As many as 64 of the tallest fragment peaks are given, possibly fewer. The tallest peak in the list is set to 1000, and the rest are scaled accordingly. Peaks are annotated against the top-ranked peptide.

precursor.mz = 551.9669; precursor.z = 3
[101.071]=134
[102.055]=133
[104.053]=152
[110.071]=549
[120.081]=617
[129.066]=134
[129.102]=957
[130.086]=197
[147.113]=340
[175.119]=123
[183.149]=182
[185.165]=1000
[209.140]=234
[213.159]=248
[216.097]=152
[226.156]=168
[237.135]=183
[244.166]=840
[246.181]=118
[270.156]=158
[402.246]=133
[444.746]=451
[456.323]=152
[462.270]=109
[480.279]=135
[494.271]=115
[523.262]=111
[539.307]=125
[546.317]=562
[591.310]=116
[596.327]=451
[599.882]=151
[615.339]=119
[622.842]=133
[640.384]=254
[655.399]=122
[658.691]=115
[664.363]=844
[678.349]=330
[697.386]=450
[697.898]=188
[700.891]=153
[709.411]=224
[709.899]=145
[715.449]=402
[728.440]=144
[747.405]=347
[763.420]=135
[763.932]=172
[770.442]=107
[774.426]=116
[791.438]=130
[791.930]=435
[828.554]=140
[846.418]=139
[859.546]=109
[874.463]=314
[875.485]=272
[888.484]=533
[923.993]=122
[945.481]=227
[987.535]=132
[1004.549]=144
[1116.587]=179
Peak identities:
- y1 +R, 175.12
- y3 +VQ, 402.25
- y4 +H, 539.31
- y4^2+, 270.16
- y5 +G, 596.33
- y6 +L, 709.41
- y11^2+, 640.38
- y12^2+ +D, 697.90
- y13^2+ +M, 763.42
- y14^2+ +G, 791.93
- b2 +AG, 129.07
- b8, 846.42
- b9 +V, 945.48
- a2, 101.07
- M immonium, 104.05
- H immonium, 110.07
Ranking:
* AGMDTRLTVLGHVQR 99%
PTMs: none
Matched intensity: 21%
Cleavages seen: 10 of 14
Source protein: 6-phosphofructokinase (Amuc_0210, B2UMA5)
Location: 239-253
Organism: Akkermansia muciniphila
Precursor neutral mass: 1652.879 Da

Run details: Sample organism: Akkermansia muciniphila ATCC BAA-835. Recorded for this sample: strain: MucT (ATCC BAA-835); material: cells; medium: basal medium; treatment: vehicle control; time: 12 h. Digestion of the proteins employed trypsin. Fragmentation was carried out by HCD, with Orbitrap Exploris 480 as the instrument.